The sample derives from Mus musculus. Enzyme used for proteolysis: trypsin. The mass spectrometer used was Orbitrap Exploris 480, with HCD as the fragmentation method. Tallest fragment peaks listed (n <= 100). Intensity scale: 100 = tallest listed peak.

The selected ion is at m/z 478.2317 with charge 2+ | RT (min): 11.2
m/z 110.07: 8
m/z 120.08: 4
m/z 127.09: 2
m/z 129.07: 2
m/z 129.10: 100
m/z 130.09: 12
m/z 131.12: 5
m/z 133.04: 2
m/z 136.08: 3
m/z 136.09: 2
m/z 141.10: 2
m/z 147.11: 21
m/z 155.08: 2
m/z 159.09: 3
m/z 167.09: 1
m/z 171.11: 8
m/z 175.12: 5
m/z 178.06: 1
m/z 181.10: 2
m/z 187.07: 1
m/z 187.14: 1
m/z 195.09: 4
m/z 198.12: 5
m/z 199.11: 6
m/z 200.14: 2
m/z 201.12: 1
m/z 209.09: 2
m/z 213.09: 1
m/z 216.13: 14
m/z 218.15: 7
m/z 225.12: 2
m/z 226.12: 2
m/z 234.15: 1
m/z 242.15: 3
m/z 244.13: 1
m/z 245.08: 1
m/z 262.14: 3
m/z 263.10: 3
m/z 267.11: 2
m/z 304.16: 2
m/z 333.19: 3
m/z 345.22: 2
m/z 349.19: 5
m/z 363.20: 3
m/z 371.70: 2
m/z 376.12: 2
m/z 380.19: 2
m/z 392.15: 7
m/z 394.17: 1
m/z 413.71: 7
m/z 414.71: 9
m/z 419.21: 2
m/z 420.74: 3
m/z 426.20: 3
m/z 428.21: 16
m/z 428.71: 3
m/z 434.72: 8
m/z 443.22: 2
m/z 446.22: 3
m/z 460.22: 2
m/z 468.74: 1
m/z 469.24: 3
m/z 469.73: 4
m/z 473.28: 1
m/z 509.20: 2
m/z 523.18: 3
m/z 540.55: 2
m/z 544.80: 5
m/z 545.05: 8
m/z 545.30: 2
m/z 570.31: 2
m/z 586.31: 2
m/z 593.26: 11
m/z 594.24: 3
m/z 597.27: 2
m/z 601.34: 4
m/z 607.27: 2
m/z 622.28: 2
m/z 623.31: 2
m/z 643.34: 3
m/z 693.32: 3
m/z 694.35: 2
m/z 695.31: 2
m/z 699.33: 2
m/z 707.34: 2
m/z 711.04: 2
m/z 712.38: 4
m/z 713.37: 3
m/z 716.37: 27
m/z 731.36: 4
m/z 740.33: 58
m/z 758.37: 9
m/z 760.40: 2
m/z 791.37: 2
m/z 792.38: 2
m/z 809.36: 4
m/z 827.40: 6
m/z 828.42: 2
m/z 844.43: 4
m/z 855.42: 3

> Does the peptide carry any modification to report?
No modifications to list.

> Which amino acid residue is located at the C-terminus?
It is lysine (K).

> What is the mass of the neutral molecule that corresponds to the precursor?
954.449 Da, where the mass equals 2 times (m/z − 1.00728).

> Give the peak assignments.
147.11: y1, 218.15: y2, 349.19: y3, 593.26: y5, 740.33: y6, 434.72: y7²⁺, 216.13: b2, 363.20: b3, 607.27: b5, 129.10: y1-H2O, 130.09: y1-NH3, 200.14: y2-H2O, 201.12: y2-NH3, 426.20: y7-NH3²⁺, 198.12: b2-H2O, 199.11: b2-NH3, 460.22: b4-H2O, 376.12: internal DEM, 392.15: internal FDE, 523.18: internal FDEM, 120.08: Imm-F

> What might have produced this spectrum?
SKFDEMAK
Confidence: 99%
Other candidates: nothing close

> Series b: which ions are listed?
b2, b3 and b5.

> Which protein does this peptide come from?
High mobility group protein B3 (Hmgb3, O54879), residues 58 to 65.

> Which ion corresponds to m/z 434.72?
For m/z 434.72, the assignment is y7²⁺: the last 7 residues (KFDEMAK), charge 2+.

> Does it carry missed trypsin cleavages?
n = 1; after K2.